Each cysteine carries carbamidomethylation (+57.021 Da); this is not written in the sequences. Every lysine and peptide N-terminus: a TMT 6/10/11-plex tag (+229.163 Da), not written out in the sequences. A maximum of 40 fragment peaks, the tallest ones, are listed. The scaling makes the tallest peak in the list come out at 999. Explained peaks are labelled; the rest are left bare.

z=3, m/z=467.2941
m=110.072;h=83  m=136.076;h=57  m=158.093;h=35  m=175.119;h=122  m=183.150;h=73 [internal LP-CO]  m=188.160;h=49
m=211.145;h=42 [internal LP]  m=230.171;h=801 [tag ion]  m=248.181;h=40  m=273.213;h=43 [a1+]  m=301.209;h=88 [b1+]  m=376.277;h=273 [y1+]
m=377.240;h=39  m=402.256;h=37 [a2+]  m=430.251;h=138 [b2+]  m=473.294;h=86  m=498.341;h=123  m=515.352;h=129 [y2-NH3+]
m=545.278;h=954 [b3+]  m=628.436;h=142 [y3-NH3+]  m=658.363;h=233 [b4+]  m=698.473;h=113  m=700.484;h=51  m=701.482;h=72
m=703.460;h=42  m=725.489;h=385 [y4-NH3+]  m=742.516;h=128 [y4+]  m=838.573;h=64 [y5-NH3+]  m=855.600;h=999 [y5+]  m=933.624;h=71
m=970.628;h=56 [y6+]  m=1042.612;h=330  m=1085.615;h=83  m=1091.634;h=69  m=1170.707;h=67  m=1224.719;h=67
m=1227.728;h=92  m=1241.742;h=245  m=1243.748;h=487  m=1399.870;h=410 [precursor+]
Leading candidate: AEDLPLRK 99%
Formula: C57[13C]8H112N14[15N]2O17; Calculated mass: 1398.8600 Da; Precursor mass error: +0.3 ppm; Matched intensity: 67%; Bond coverage: 5 of 7; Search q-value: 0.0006; Protein's organism: Homo sapiens; Order not shown by the fragments: P5-R7

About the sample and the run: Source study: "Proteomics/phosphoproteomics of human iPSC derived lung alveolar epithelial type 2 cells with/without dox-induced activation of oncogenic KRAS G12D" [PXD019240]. Taxon: Homo sapiens. Experimental condition: strain: iPSC line with NKX2-1 GFP and SFTPC tdTomato reporters; material: iPSC-derived alveolar epithelial type 2 cells; genotype: doxycycline-inducible KRAS G12D in AAVS1; extract: whole proteome; tmt mix: doxycycline vs vehicle. The proteins were cleaved with trypsin. For these measurements the instrument was Q Exactive HF-X. Fragment m/z values are singly charged equivalents where a charge could be assigned, and as recorded otherwise.